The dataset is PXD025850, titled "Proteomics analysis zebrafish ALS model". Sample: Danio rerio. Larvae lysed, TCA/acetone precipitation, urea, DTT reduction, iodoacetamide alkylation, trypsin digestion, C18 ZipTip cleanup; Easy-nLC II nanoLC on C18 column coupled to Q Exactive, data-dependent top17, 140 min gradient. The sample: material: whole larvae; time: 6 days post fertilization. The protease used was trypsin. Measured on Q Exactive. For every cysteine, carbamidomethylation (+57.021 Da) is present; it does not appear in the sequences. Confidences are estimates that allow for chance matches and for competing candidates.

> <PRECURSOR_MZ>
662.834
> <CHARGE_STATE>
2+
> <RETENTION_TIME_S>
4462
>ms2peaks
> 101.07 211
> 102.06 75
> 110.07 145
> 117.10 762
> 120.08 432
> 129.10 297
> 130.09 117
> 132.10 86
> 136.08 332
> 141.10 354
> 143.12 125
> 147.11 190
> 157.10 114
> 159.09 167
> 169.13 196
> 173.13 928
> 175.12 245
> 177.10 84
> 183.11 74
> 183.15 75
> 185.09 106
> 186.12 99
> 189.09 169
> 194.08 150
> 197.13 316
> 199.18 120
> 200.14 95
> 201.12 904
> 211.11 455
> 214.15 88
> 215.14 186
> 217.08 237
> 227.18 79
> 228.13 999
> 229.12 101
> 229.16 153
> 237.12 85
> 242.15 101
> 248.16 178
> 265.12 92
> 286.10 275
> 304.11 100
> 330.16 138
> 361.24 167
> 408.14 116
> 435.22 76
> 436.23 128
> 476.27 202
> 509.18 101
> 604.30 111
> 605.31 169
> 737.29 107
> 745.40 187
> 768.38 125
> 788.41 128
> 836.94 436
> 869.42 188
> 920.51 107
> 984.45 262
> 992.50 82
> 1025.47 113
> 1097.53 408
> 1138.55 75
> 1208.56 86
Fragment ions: 147.11 -> y1+, 248.16 -> y2+, 361.24 -> y3+, 476.27 -> y4+, 605.31 -> y5+, 768.38 -> y6+, 869.42 -> y7+, 984.45 -> y8+, 1097.53 -> y9+, 228.13 -> b2+, 129.10 -> y1-H2O+, 130.09 -> y1-NH3+, 1208.56 -> y10-NH3+, 604.30 -> y10-H2O++, 211.11 -> b2-NH3+, 200.14 -> a2+, 330.16 -> int. LDT, 408.14 -> int. YED, 509.18 -> int. DTYE, 101.07 -> Q immonium, 102.06 -> E immonium, 136.08 -> Y immonium
Sequence: VQLDTYEDLTK (0.99)
Modifications: none | Formula: C58H93N13O22 | Intensity explained: 37% | Cleavages seen: 9 of 10 | Measured neutral mass: 1323.653 Da | Stretches of unproven order: V1-Q2